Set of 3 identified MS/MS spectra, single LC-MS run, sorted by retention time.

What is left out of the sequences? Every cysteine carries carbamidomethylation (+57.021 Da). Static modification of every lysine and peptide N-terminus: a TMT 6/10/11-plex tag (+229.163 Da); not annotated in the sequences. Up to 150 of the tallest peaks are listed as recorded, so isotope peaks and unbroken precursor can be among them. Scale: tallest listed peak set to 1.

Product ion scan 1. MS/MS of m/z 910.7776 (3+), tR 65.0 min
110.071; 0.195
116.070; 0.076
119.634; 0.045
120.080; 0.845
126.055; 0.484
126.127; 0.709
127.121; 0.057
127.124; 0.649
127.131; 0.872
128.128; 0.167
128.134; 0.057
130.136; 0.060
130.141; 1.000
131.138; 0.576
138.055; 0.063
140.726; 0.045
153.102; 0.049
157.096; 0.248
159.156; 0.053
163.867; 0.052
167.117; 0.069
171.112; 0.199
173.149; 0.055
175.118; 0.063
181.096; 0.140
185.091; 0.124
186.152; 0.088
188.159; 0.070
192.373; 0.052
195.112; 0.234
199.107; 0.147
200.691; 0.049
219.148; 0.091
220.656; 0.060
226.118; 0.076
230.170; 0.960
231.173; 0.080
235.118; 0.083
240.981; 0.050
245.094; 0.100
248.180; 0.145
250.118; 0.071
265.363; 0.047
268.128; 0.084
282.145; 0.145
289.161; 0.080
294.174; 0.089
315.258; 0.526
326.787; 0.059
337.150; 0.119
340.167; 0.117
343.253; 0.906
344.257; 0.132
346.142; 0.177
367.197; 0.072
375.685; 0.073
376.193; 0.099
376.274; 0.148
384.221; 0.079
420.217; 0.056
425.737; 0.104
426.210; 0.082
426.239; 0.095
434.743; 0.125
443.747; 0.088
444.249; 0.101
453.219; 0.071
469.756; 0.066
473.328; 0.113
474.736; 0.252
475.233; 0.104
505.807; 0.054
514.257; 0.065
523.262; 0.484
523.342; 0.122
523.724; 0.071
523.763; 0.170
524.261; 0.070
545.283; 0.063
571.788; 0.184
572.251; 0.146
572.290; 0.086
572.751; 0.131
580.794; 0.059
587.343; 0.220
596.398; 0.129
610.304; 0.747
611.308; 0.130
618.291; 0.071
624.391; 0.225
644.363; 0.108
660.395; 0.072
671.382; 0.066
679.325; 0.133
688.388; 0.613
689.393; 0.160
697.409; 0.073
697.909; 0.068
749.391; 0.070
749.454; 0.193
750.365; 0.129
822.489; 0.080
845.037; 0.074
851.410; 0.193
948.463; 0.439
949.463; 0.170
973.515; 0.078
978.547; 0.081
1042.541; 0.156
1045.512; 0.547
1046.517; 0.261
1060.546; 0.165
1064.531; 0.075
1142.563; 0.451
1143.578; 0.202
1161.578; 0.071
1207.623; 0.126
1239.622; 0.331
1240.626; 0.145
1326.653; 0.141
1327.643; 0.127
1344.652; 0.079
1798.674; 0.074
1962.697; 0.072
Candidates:
1. IPM[Oxidation]TPTSSFVSPPPPTAS[Phospho]PHSNR (99%)
Modified residues: oxidation on M3 and phosphorylation on S18; Precursor mass error: +0.8 ppm; Organism: Homo sapiens
Fragment assignments: 110.07 is imm H; 120.08 is imm F; 126.13 is reporter ion; 127.12 is reporter ion; 127.12 is reporter ion; 127.13 is reporter ion; 128.13 is reporter ion; 128.13 is reporter ion; 130.14 is reporter ion; 130.14 is reporter ion; 131.14 is reporter ion; 157.10 is internal SP-CO; 167.12 is internal PP-CO; 171.11 is internal TP-CO; 175.12 is y1; 181.10 is internal TP-H2O; 185.09 is internal SP; 195.11 is internal PP; 199.11 is internal TP; 230.17 is tag ion; 231.17 is tag ion isotope; 235.12 is internal PH; 245.09 is internal PM[Oxidation]; 282.15 is internal SPP; 289.16 is y2; 315.26 is a1; 340.17 is y6-H3PO4^2; 343.25 is b1; 344.26 is b1 isotope; 346.14 is internal PM[Oxidation]T; 367.20 is internal PPTA; 375.69 is y7-H3PO4^2; 376.19 is y3; 426.21 is y8-H3PO4^2; 474.74 is y9-H3PO4^2; 475.23 is y9-H3PO4^2 isotope; 523.26 is y10-H3PO4^2; 523.34 is b3-CH4SO; 523.72 is y9^2; 523.76 is y10-H3PO4^2 isotope; 524.26 is y10-H3PO4^2 2nd isotope; 571.79 is y11-H3PO4^2; 572.25 is y10^2; 572.29 is y11-H3PO4^2 isotope; 572.75 is y10^2 isotope; 587.34 is b3; 610.30 is y5; 611.31 is y5 isotope; 624.39 is b4-CH4SO; 660.40 is a4; 679.33 is y6-H3PO4; 688.39 is b4; 689.39 is b4 isotope; 750.37 is y7-H3PO4; 822.49 is b6-CH4SO; 851.41 is y8-H3PO4; 948.46 is y9-H3PO4; 949.46 is y9-H3PO4 isotope; 973.52 is b7; 1042.54 is b8-H2O; 1045.51 is y10-H3PO4; 1046.52 is y10-H3PO4 isotope; 1060.55 is b8; 1142.56 is y11-H3PO4; 1207.62 is b9; 1239.62 is y12-H3PO4; 1240.63 is y12-H3PO4 isotope; 1326.65 is y13-H3PO4

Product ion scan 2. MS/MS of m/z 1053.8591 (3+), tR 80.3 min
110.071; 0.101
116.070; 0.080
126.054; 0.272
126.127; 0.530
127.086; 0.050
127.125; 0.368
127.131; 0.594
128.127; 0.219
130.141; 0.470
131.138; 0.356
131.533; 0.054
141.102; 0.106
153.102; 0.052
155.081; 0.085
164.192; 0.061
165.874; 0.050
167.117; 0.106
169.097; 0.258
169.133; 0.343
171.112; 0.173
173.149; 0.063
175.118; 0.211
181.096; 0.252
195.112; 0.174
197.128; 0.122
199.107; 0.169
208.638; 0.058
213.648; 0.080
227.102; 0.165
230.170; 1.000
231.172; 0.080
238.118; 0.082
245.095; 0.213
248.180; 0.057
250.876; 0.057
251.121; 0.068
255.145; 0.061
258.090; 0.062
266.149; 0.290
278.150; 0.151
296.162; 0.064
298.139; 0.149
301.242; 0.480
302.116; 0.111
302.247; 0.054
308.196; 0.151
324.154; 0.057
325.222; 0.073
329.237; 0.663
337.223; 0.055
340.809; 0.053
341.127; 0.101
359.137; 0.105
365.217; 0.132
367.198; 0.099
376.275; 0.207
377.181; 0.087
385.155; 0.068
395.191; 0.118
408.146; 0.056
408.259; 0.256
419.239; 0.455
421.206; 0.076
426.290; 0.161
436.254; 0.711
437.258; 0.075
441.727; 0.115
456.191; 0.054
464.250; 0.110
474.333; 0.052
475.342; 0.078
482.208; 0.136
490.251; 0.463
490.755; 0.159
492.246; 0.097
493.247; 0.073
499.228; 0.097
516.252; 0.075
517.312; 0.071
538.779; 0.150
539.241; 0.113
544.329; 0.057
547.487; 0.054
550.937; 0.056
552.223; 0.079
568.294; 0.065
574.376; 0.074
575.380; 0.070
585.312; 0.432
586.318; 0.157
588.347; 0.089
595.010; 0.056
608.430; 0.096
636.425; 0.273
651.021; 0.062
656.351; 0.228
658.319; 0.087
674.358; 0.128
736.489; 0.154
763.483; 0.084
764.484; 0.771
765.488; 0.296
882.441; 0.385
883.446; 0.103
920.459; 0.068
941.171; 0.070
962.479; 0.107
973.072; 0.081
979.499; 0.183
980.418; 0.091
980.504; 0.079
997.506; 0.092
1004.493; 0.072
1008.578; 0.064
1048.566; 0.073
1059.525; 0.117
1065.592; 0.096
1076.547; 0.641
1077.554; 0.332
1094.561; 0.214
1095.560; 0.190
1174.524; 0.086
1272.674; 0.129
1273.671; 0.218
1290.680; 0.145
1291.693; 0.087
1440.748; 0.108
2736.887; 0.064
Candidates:
1. VPPLQPM[Oxidation]GPTCPTPAPVPPPEAPS[Phospho]PFR (99%)
Modified residues: oxidation on M7 and phosphorylation on S24; Precursor mass error: +0.6 ppm; Organism: Homo sapiens
Fragment assignments: 126.13 is reporter ion; 127.13 is reporter ion; 127.13 is reporter ion; 128.13 is reporter ion; 130.14 is reporter ion; 131.14 is reporter ion; 175.12 is y1; 230.17 is tag ion; 231.17 is tag ion isotope; 266.15 is internal PAP; 298.14 is internal PEA; 301.24 is a1; 302.12 is internal PM[Oxidation]G; 302.25 is a1 isotope; 308.20 is internal PPL; 324.15 is internal PPE; 329.24 is b1; 341.13 is internal PTC-H2O; 359.14 is internal PTC; 365.22 is internal PAPV; 367.20 is internal PTPA; 395.19 is internal PPEA; 419.24 is y3; 421.21 is internal PPPE; 426.29 is b2; 436.25 is internal PPLQ; 437.26 is internal PPLQ isotope; 441.73 is y8-H3PO4^2; 456.19 is internal PTCP; 464.25 is internal PTPAP; 490.25 is y9-H3PO4^2; 490.76 is y9-H3PO4^2 isotope; 492.25 is internal PPPEA; 538.78 is y10-H3PO4^2; 539.24 is y9^2; 585.31 is y5-H3PO4; 586.32 is y5-H3PO4 isotope; 608.43 is a4; 636.43 is b4; 656.35 is y6-H3PO4; 736.49 is a5; 764.48 is b5; 765.49 is b5 isotope; 882.44 is y8-H3PO4; 883.45 is y8-H3PO4 isotope; 979.50 is y9-H3PO4; 980.42 is y8; 980.50 is y9-H3PO4 isotope; 1008.58 is b7; 1048.57 is b8-NH3; 1065.59 is b8; 1076.55 is y10-H3PO4; 1077.55 is y10-H3PO4 isotope; 1174.52 is y10; 1272.67 is y12-H3PO4; 1440.75 is y14-H3PO4

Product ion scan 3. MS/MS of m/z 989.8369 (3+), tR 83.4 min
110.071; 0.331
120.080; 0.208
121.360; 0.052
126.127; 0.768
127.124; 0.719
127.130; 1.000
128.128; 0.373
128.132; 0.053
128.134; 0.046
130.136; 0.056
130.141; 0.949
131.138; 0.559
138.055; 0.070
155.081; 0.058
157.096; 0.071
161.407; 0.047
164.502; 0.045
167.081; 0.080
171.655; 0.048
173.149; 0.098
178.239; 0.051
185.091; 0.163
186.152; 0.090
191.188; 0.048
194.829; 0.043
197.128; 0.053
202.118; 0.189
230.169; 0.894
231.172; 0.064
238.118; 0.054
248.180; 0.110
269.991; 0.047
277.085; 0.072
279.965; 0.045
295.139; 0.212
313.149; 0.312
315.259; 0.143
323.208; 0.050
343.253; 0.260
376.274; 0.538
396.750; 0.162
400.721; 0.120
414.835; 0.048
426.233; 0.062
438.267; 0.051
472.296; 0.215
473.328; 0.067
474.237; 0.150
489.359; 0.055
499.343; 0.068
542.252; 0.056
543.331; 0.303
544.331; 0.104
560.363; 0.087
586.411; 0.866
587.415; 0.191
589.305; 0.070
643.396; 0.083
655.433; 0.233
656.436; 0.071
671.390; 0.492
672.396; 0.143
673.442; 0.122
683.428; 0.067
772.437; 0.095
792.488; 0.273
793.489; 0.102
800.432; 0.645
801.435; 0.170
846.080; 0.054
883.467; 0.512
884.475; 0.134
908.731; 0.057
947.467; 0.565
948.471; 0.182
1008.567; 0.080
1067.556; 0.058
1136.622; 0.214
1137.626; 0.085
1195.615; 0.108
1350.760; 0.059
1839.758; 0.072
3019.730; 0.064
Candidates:
1. LEAQEM[Oxidation]PSQLFTLGASEHS[Phospho]PLK (98%)
Modified residues: oxidation on M6 and phosphorylation on S19; Precursor mass error: +0.8 ppm; Organism: Homo sapiens
Fragment assignments: 110.07 is imm H; 120.08 is imm F; 126.13 is reporter ion; 127.12 is reporter ion; 127.13 is reporter ion; 128.13 is reporter ion; 128.13 is reporter ion; 128.13 is reporter ion; 130.14 is reporter ion; 130.14 is reporter ion; 131.14 is reporter ion; 157.10 is internal PS-CO; 167.08 is internal PS-H2O; 185.09 is internal PS; 230.17 is tag ion; 231.17 is tag ion isotope; 277.09 is internal EM[Oxidation]; 295.14 is internal PSQ-H2O; 313.15 is internal PSQ; 315.26 is a1; 343.25 is b1; 376.27 is y1; 396.75 is y5-H3PO4^2; 426.23 is internal PSQL; 472.30 is b2; 489.36 is y2; 543.33 is b3; 544.33 is b3 isotope; 586.41 is y3; 587.42 is y3 isotope; 643.40 is a4; 655.43 is y4-H3PO4; 656.44 is y4-H3PO4 isotope; 671.39 is b4; 672.40 is b4 isotope; 772.44 is a5; 792.49 is y5-H3PO4; 793.49 is y5-H3PO4 isotope; 800.43 is b5; 801.44 is b5 isotope; 883.47 is b6-CH4SO; 884.48 is b6-CH4SO isotope; 947.47 is b6; 948.47 is b6 isotope; 1008.57 is y7-H3PO4; 1067.56 is b8-CH4SO; 1136.62 is y9-H3PO4; 1137.63 is y9-H3PO4 isotope; 1195.62 is b9-CH4SO; 1350.76 is y11-H3PO4

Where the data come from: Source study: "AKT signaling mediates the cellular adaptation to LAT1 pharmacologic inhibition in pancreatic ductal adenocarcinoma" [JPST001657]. organism=Homo sapiens. Digestion of the proteins employed trypsin. What were the spectra measured on? Q Exactive.